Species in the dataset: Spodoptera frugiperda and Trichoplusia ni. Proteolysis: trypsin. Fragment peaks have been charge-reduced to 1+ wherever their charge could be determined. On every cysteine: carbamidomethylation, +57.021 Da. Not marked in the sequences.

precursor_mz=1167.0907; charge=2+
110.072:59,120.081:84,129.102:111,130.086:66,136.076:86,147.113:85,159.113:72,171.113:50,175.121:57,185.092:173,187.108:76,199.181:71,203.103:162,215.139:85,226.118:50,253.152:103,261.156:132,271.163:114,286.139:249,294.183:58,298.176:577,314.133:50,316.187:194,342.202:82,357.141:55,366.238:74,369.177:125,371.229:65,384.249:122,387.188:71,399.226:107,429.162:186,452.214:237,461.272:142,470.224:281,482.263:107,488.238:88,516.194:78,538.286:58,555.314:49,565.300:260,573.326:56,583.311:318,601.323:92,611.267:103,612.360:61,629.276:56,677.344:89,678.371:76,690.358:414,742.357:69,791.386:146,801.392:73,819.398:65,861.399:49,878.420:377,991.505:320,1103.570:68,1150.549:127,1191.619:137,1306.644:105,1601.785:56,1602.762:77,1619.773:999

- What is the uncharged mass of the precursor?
  2332.167 Da, which is the difference m/z − 1.00728 multiplied by 2.

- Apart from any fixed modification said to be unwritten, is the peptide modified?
  No, there is none to report.

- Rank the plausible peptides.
  TTIIDGLPTDDSILSNSESLNK, probability 99%

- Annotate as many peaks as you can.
  129.102 y1-H2O+; 130.086 y1-NH3+; 147.113 y1+; 171.113 GL internal; 185.092 b2-H2O+; 203.103 b2+; 215.139 TI internal; 261.156 y2+; 286.139 IDG internal; 298.176 b3-H2O+; 314.133 PTD internal; 316.187 b3+; 342.202 IID internal; 399.226 IIDG internal; 429.162 PTDD internal; 461.272 y4+; 516.194 PTDDS internal; 573.326 a6+; 583.311 b6-H2O+; 601.323 b6+; 629.276 PTDDSI internal; 677.344 y6+; 791.386 y7+; 801.392 y15-H2O++; 861.399 y8-NH3+; 878.420 y8+; 991.505 y9+; 1191.619 y11+; 1306.644 y12+; 1619.773 y15+

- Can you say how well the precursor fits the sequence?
  Error in ppm: +1.0 (calculated m/z 1167.0896).

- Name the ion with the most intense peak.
  Ion y15+ is the peak at m/z 1619.773: the last 15 residues (PTDDSILSNSESLNK), charge 1+.

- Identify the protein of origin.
  Rap guanine nucleotide exchange factor 2 (LOC118275690, A0A2H1WWN8, Spodoptera frugiperda), residues 533 to 554.